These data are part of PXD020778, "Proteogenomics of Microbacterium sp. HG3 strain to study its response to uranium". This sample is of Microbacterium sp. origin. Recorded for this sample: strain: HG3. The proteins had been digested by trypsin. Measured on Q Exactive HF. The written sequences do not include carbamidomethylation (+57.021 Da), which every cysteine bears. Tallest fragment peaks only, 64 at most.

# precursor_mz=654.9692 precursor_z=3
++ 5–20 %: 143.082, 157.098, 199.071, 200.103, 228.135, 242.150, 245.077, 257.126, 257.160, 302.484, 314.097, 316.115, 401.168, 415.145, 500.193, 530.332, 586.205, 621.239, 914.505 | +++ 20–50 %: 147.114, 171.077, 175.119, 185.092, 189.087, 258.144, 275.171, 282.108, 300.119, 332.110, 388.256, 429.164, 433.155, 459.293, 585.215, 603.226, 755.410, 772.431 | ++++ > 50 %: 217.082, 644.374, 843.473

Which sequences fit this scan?
TDDTSTPSDEAAQNAALQK
Posterior probability: 99%

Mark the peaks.
143.082 [AA internal] | 147.114 [y1] | 157.098 [PS-CO internal] | 185.092 [PS internal] | 189.087 [a2] | 199.071 [b2-H2O] | 200.103 [AQ internal] | 217.082 [b2] | 242.150 [LQ internal] | 245.077 [DE internal] | 257.126 [NAA internal] | 257.160 [y2-H2O] | 258.144 [y2-NH3] | 275.171 [y2] | 282.108 [PSD-H2O internal] | 300.119 [PSD internal] | 314.097 [b3-H2O] | 316.115 [DEA internal] | 332.110 [b3] | 388.256 [y3] | 401.168 [TPSD internal] | 415.145 [b4-H2O] | 429.164 [PSDE internal] | 433.155 [b4] | 459.293 [y4] | 530.332 [y5] | 603.226 [b6-H2O] | 621.239 [b6] | 644.374 [y6] | 755.410 [y7-NH3] | 772.431 [y7] | 843.473 [y8] | 914.505 [y9]

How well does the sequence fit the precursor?
The m/z should be 654.9677 in theory, so the error is +2.2 ppm.

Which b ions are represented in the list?
b2, b3, b4 and b6.